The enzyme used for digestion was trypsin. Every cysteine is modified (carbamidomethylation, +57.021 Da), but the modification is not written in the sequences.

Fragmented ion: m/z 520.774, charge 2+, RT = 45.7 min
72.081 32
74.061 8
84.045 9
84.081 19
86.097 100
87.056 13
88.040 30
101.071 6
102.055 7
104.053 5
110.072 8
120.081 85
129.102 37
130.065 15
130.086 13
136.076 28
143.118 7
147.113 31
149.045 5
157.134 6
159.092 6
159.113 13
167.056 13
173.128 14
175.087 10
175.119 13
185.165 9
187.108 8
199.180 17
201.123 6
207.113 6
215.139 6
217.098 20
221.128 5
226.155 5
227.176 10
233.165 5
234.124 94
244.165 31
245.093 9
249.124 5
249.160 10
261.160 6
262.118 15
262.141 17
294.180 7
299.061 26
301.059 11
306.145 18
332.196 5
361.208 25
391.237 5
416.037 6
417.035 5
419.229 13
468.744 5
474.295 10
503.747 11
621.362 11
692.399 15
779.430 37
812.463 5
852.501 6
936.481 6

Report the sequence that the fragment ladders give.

The 2+ precursor ion, m/z 520.774, has neutral mass 1039.533 Da.

From the C-terminus, the y series, with water plus one proton (19.018) as its origin:
y1 147.113: +128.095 = K
y2 262.141: +115.028 = D
y3 361.208: +99.067 = V
y4 474.295: +113.087 = L/I
y5 621.362: +147.067 = F
y6 692.399: +71.037 = A
y7 779.430: +87.031 = S
Going from the last y ion to the whole peptide (MH+): 261.11 = a mass that would fit F + N

From these steps alone: <gap 261.11>SAFLVDK. Each L may be isoleucine.

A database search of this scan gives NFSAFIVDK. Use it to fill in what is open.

NF accounts for the 261.11 gap (calc. 261.111).
The peptide's calculated mass is 1039.534 Da.

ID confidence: near certain, 99%
Fragment annotation:
147.113,y1
262.141,y2
361.208,y3
474.295,y4
621.362,y5
692.399,y6
779.430,y7
262.118,b2
129.102,y1-H2O
130.086,y1-NH3
245.093,b2-NH3
87.056,a1
234.124,a2
233.165,internal FI-CO
261.160,internal FI
306.145,internal FSA
332.196,internal AFI
419.229,internal SAFI
72.081,imm. V
84.081,imm. K-NH3
86.097,imm. L/I
88.040,imm. D
120.081,imm. F